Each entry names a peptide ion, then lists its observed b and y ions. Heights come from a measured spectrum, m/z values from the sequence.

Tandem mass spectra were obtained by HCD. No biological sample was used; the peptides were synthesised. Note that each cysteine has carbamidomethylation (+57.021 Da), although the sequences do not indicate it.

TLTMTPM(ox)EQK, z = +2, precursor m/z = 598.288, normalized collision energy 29
981.4380, 999 [y8]
648.3021, 779 [y5]
215.1390, 639 [b2]
749.3498, 529 [y6]
880.3903, 340 [y7]
316.1867, 200 [b3]
147.1128, 80 [y1]
275.1714, 60 [y2]
375.1786, 50 [y6^2]
404.2140, 30 [y3]
491.2226, 30 [y8^2]
548.2748, 30 [b5]
551.2494, 30 [y4]

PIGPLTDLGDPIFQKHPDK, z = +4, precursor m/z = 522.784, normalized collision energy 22
641.3329, 999 [y11^2]
694.3770, 563 [b7]
555.3087, 435 [y9^2]
755.3884, 346 [y13^2]
478.3024, 307 [b5]
697.8750, 243 [y12^2]
465.5858, 115 [y12^3]
612.8222, 115 [y10^2]
365.2183, 64 [b4]
370.5416, 64 [y9^3]
579.3501, 64 [b6]
805.9123, 64 [y14^2]
503.9281, 51 [y13^3]
537.6106, 51 [y14^3]
359.1925, 38 [y3]
496.2514, 38 [y4]
211.1441, 26 [b2]
268.1656, 26 [b3]
626.6634, 26 [y17^3]
899.4734, 26 [y7]

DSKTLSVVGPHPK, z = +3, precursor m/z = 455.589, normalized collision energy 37
535.2987, 999 [y5]
634.3671, 659 [y6]
244.1656, 639 [y2]
381.2245, 250 [y3]
632.3250, 220 [b6]
478.2773, 210 [y4]
147.1128, 130 [y1]
432.2089, 120 [b4]
731.3934, 100 [b7]
545.2930, 80 [b5]
733.4355, 80 [y7]
268.1530, 70 [y5^2]
239.6423, 60 [y4^2]
331.1612, 60 [b3]
203.0663, 40 [b2]
820.4676, 40 [y8]
317.6872, 30 [y6^2]
191.1159, 20 [y3^2]
316.6661, 20 [b6^2]

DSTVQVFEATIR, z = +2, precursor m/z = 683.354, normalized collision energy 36
963.5258, 999 [y8]
736.3988, 829 [y6]
835.4672, 749 [y7]
175.1190, 400 [y1]
460.2878, 350 [y4]
589.3304, 220 [y5]
1062.5942, 190 [y9]
304.1139, 180 [b3]
288.2030, 90 [y2]
389.2507, 80 [y3]
203.0663, 50 [b2]
403.1823, 40 [b4]
1163.6418, 30 [y10]

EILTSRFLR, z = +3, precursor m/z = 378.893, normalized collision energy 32
390.2298, 999 [y6^2]
446.7718, 899 [y7^2]
339.7059, 250 [y5^2]
175.1190, 170 [y1]
435.2714, 100 [y3]
503.3138, 40 [y8^2]
288.2030, 20 [y2]
296.1899, 20 [y4^2]
243.1339, 10 [b2]
350.7030, 10 [b6^2]

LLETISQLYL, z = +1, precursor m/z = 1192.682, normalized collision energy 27
898.5244, 999 [b8]
785.4404, 759 [b7]
457.2657, 599 [b4]
570.3497, 430 [b5]
1061.5878, 260 [b9]
227.1754, 250 [b2]
356.2180, 220 [b3]
657.3818, 210 [b6]
536.3079, 120 [y4]
623.3399, 90 [y5]
408.2493, 70 [y3]
295.1652, 60 [y2]